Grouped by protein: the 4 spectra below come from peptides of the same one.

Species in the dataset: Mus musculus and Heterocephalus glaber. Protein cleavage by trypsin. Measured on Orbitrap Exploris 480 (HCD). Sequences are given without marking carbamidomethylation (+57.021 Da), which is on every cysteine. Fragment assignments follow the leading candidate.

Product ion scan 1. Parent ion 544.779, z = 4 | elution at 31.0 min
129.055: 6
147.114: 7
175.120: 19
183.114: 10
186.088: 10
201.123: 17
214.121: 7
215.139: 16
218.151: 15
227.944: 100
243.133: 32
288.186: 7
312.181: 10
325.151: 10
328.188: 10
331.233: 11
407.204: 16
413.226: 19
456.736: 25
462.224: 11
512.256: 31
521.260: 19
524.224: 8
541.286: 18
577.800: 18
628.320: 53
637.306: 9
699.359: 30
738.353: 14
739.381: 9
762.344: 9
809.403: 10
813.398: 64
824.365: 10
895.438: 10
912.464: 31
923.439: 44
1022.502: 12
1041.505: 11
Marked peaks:
175.120: y1
186.088: int AN
214.121: int NV
215.139: int LT
243.133: int LE
312.181: y2
407.204: y7^2
413.226: y3
456.736: y8^2
462.224: b9^2
512.256: y9-H2O^2
521.260: y9^2
524.224: b5
541.286: y4
577.800: y10^2
628.320: y5
637.306: b6
699.359: y6
738.353: b7
739.381: b14^2
809.403: b8
813.398: y7
895.438: y8-NH3
912.464: y8
923.439: b9
1022.502: b10
1041.505: y9
Proposed peptide: SGNQHLTANVLEVNASQTHR
Reliability: 0.99

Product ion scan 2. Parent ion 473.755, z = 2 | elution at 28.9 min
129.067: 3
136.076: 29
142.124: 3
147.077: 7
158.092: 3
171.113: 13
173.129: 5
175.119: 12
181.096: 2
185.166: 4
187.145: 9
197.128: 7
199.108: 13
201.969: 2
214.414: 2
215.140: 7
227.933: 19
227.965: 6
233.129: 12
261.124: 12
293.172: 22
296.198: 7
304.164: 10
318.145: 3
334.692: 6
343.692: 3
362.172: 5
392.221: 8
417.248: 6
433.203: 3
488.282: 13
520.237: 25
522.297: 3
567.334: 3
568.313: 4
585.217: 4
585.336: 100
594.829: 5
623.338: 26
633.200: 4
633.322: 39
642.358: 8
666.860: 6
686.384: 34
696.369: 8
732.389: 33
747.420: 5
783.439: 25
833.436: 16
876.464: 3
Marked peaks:
136.076: imm Y
158.092: y1-NH3
171.113: int PT-CO
175.119: y1
181.096: int PT-H2O
199.108: int PT
233.129: a2
261.124: b2
293.172: y5^2
304.164: y2
334.692: y6-H2O^2
343.692: y6^2
362.172: b3
392.221: y7^2
417.248: y3
488.282: y4
568.313: y5-NH3
585.336: y5
686.384: y6
783.439: y7
Proposed peptide: YPTPALER
Reliability: 0.99

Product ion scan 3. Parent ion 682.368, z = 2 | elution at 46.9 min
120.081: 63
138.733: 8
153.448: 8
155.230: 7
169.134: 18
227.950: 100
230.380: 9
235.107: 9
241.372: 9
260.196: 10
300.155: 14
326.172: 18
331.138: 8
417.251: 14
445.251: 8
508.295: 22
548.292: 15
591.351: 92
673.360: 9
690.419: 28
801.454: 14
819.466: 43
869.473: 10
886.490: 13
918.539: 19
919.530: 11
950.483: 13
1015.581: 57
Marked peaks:
120.081: imm F
235.107: b2
260.196: y2
326.172: int PVE
331.138: b3-H2O
508.295: y9^2
591.351: y5
673.360: parent-H2O^2
690.419: y6
801.454: y7-H2O
819.466: y7
918.539: y8
1015.581: y9
Proposed peptide: FSNPVEVPSFLK
Reliability: 0.99

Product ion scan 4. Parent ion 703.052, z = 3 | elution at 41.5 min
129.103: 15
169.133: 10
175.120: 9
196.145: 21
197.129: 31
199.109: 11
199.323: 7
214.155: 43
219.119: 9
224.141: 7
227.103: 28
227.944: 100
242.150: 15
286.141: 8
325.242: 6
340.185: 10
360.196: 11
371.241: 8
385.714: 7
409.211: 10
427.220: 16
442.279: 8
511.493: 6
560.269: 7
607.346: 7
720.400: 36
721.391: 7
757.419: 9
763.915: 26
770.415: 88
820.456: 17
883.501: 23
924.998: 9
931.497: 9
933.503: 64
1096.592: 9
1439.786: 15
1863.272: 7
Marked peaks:
175.120: y1
199.109: int PE-CO
214.155: a2
224.141: b2-H2O
227.103: int PE
242.150: b2
340.185: int LPE
385.714: y6^2
427.220: int PELS
607.346: y10^2
720.400: y12^2
763.915: y13^2
770.415: y6
820.456: y14^2
883.501: y7
924.998: y16-NH3^2
933.503: y16^2
1439.786: y12
Proposed peptide: QLPELSPETTKIPLQQER
Reliability: 0.99

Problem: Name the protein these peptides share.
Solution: Sorbin and SH3 domain-containing protein 2 isoform X1 (Sorbs2, A0AAX6TIJ3, Heterocephalus glaber).